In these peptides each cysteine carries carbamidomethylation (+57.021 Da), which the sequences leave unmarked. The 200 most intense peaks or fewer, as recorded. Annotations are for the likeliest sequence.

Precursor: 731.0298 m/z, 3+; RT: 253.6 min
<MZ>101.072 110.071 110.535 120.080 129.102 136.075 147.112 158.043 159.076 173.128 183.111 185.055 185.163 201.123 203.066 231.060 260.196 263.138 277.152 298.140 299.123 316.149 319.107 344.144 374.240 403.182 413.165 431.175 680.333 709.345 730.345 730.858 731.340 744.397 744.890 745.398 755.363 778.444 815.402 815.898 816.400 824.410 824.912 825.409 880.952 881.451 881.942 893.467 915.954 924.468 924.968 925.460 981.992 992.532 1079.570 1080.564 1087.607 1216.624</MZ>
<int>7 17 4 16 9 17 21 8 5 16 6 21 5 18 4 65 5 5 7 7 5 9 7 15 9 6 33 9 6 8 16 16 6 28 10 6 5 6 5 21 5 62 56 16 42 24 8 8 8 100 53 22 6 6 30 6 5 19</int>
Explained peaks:
147.112,y1
260.196,y2
374.240,y3
778.444,y6
893.467,y7
992.532,y8
1079.570,y9
1216.624,y10
744.397,y13^2
824.410,y14^2
880.952,y15^2
924.468,y16^2
231.060,b2
344.144,b3
431.175,b4
129.102,y1-H2O
815.402,y14-H2O^2
815.898,y14-NH3^2
915.954,y16-NH3^2
413.165,b4-H2O
203.066,a2
316.149,a3
403.182,a4
159.076,GT internal
173.128,LS-CO internal
183.111,LS-H2O internal
201.123,LS internal
277.152,YL internal
319.107,CGT internal
101.072,immonium Q
110.071,immonium H
136.075,immonium Y
816.400,y14-NH3^2 isotope
824.912,y14^2 isotope
825.409,y14^2 2nd isotope
881.451,y15^2 isotope
924.968,y16^2 isotope
Candidate: N[Deamidated]DLSICGTLHSVDQYLNIK (99%)
Calculated monoisotopic mass: 2190.0627 Da
Protein: U6 snRNA-associated Sm-like protein LSm2 (LSM2, Q9Y333)
Protein positions: 21-39
Neutral mass: 2190.068 Da

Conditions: Sample: Homo sapiens. Sample conditions: fraction: 01. Cleavage enzyme: trypsin. Spectra were acquired by HCD fragmentation.